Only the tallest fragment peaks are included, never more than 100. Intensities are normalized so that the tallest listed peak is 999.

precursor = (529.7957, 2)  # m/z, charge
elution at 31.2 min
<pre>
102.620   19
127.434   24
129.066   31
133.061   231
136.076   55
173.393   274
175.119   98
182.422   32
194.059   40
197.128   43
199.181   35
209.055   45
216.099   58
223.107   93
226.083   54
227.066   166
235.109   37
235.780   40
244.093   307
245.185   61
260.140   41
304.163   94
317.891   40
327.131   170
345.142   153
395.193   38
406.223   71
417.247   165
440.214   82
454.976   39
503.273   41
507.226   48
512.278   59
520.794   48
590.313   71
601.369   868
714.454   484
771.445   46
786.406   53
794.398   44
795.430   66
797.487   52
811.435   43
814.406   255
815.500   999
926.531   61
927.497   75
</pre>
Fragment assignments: y7 815.500, y5 601.369, y6 714.454, b2 244.093, b3-H2O 327.131, b2-NH3 227.066, y3 417.247, b3 345.142, y1 175.119, y2 304.163, b4-H2O 440.214, y8-NH3 926.531, a2 216.099, b2-H2O 226.083, y7-H2O 797.487, prec-H2O(2+) 520.794
Peptide: DQTLALIER
Match probability: 99%
Other possibilities: n/a
Elemental formula: C45H79N13O16
Precursor mass error: +0.1 ppm
Bonds covered: 6 of 8
Organism: Ferrimicrobium acidiphilum
Measured neutral mass: 1057.577 Da
Stretches of unproven order: D1-Q2, A5-L6

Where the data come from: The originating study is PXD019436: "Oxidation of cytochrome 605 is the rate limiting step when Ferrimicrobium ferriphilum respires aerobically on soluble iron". Sample organism: Ferrimicrobium acidiphilum DSM 19497. Conditions of this sample: run type: fraction series; strain: DSM 19497; material: cells; fraction: basic reverse phase fraction 06. Proteins were subjected to digestion with trypsin. Fragmentation: HCD; instrument: Orbitrap Fusion.